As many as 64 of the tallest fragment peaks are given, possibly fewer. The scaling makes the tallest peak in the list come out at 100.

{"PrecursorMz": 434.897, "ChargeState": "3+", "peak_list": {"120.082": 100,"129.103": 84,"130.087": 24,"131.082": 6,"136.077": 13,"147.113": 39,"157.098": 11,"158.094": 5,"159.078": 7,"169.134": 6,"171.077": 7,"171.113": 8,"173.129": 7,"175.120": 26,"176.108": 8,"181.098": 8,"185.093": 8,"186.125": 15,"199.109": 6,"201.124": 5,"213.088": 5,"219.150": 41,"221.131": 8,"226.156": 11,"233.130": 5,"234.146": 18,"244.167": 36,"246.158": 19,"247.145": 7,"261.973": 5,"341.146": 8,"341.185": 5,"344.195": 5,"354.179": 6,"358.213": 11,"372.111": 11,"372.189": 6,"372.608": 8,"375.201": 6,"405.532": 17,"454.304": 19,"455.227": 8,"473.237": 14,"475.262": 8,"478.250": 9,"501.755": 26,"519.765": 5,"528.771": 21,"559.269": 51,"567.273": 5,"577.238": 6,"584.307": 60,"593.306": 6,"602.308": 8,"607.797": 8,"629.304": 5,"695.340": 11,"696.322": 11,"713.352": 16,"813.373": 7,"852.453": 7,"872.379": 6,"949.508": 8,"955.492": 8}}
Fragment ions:
- 120.082: F immonium
- 129.103: y1-H2O
- 130.087: y1-NH3
- 131.082: internal-TG-CO
- 147.113: y1
- 159.078: internal-TG
- 186.125: internal-GK
- 219.150: a2
- 226.156: y2-H2O
- 244.167: y2
- 247.145: b2
- 341.146: internal-PEN
- 341.185: y3-NH3
- 344.195: internal-TGGK
- 358.213: y3
- 372.189: internal-GGKE
- 473.237: b9^2+
- 478.250: y9^2+
- 519.765: y10-H2O^2+
- 528.771: y10^2+
- 567.273: y5-NH3
- 584.307: y5
- 593.306: y11-H2O^2+
- 602.308: y11^2+
- 695.340: y6-H2O
- 696.322: y6-NH3
- 713.352: y6
- 955.492: y9
Peptide: VFTGGKEPENPK
Certainty: 99%
Mods: none
Explained intensity: 60%
Bonds covered: 8 of 11
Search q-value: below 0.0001
Order taken from the database: G4-K6, P8-E9

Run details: Derived from Arabidopsis thaliana. Sample details: strain: Col-0; genotype: wild type; material: seedlings (cotyledons); treatment: lincomycin; time: 6 days after sowing; extract: soluble protein fraction. The protease used was trypsin. Measurements were performed with Q Exactive as the instrument.